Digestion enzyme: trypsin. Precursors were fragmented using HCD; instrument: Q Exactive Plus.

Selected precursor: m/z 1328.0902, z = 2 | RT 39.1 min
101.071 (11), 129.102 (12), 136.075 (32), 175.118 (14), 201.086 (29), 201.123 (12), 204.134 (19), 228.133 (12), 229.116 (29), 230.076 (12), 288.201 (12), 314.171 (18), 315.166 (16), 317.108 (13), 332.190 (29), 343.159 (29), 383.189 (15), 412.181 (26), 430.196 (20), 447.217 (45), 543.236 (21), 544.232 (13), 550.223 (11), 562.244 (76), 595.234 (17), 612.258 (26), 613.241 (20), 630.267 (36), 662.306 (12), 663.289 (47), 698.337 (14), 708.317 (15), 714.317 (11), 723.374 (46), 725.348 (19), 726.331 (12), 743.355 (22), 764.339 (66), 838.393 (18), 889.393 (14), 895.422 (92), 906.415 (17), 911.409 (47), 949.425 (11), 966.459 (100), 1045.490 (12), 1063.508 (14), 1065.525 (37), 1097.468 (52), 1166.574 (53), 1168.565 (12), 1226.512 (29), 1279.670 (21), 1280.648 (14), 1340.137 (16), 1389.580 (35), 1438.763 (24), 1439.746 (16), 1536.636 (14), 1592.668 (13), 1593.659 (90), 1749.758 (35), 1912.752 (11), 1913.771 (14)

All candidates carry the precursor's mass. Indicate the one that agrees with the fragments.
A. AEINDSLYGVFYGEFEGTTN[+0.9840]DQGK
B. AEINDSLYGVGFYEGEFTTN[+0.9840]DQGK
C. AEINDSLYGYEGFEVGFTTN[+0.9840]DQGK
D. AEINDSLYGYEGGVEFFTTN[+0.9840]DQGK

AEINDSLYGVGFYEGEFTTN[+0.9840]DQGK, listed as B.

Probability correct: 99%
Assigned peaks: y2 at 204.134; y3 at 332.190; y4 at 447.217; y5 at 562.244; y6 at 663.289; y7 at 764.339; y8 at 911.409; y10 at 1097.468; y11 at 1226.512; y12 at 1389.580; y13 at 1536.636; y14 at 1593.659; y16 at 1749.758; b2 at 201.086; b3 at 314.171; b5 at 543.236; b6 at 630.267; b7 at 743.355; b8 at 906.415; y1-H2O at 129.102; y3-NH3 at 315.166; y4-NH3 at 430.196; y5-H2O at 544.232; b6-H2O at 612.258; b6-NH3 at 613.241; b7-H2O at 725.348; b7-NH3 at 726.331; b8-NH3 at 889.393; b10-NH3 at 1045.490; int. SL at 201.123; int. IN at 228.133; int. ND at 230.076; int. NDS at 317.108; int. IND at 343.159; Q immonium at 101.071; Y immonium at 136.075